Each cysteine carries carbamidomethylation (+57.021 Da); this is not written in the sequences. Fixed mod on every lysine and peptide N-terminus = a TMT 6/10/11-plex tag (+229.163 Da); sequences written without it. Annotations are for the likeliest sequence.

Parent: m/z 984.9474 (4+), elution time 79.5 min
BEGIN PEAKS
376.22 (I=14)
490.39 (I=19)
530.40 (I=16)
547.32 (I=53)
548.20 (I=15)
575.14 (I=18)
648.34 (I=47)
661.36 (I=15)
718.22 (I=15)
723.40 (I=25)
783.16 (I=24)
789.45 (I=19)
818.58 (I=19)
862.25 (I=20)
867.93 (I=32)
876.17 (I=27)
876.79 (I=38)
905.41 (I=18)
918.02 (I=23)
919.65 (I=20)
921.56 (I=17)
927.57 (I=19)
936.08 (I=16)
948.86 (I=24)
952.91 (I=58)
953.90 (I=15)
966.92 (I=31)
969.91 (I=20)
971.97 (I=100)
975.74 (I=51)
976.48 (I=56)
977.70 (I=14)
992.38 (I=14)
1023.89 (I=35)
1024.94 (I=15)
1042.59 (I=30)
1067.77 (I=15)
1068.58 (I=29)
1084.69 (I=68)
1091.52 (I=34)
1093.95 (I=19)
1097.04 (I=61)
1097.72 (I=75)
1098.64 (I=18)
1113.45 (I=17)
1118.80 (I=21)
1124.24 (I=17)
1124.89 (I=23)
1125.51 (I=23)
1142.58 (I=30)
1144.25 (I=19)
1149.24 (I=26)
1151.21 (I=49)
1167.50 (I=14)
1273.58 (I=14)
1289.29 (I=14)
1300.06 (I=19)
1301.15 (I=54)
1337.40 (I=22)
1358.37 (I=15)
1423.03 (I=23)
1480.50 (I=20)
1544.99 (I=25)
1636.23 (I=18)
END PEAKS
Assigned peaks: 376.22 [y1]; 490.39 [y2]; 547.32 [y3]; 548.20 [y3 13C]; 648.34 [y4]; 876.79 [y12++]; 905.41 [b7]; 992.38 [b16++ or a8]; 1084.69 [b18-H2O++]; 1093.95 [b18++]; 1151.21 [y17++]; 1273.58 [y19++]; 1337.40 [y10]; 1358.37 [b21++]; 1423.03 [b22++]; 1480.50 [b23++]; 1544.99 [b24++]; 1636.23 [b26-H2O++]
Top candidate: GGTMTDLDEQDDESMETTGKDEDENSTGNK - 0.99
Monoisotopic mass: 3935.7617 Da
Share of listed intensity explained: 28%
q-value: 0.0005
Protein's organism: Mus musculus
Observed mass: 3935.760 Da

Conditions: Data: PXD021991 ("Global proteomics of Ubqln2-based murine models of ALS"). The study's record names Homo sapiens and Mus musculus. Conditions of this sample: material: hippocampus; tmt channels: Ubqln2 knockout and wild type littermates mixed; method: TMT10-plex SPS-MS3, Orbitrap Fusion; fraction: 4. Protease for the digest: trypsin. Fragmented using CID. Expect fragment mass errors of up to 0.5 m/z.